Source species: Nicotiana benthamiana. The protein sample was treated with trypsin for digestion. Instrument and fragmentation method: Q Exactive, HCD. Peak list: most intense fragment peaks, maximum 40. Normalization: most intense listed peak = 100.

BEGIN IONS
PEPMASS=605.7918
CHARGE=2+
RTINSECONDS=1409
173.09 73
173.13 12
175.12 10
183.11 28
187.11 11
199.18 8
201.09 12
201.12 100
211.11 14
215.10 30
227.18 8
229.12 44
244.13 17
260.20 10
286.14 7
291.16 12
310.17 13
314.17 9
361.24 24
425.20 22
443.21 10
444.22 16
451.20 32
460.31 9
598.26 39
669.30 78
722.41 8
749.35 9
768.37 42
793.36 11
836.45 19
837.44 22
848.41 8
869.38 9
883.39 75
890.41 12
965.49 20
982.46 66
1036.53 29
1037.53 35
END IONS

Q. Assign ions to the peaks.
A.
187.11: int(VD-CO)
201.12: a2+
211.11: b2-H2O+
215.10: int(VD)
229.12: b2+
286.14: int(DVA)
291.16: y3+
310.17: b3-H2O+
314.17: int(VVD)
425.20: b4-H2O+
443.21: b4+
451.20: y4+
598.26: y5+
669.30: y6+
768.37: y7+
883.39: y8+
982.46: y9+

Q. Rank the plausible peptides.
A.
  EVVDVAFC(cam)GSK, 99%
Probably mixed in: TAAENDFVTLK (2+, m/z 604.81): b2+ 173.09, b3+ 244.13, y2+ 260.20, y3+ 361.24, y4+ 460.31, y6+ 722.41, y7+ 836.45, y8+ 965.49, y9+ 1036.53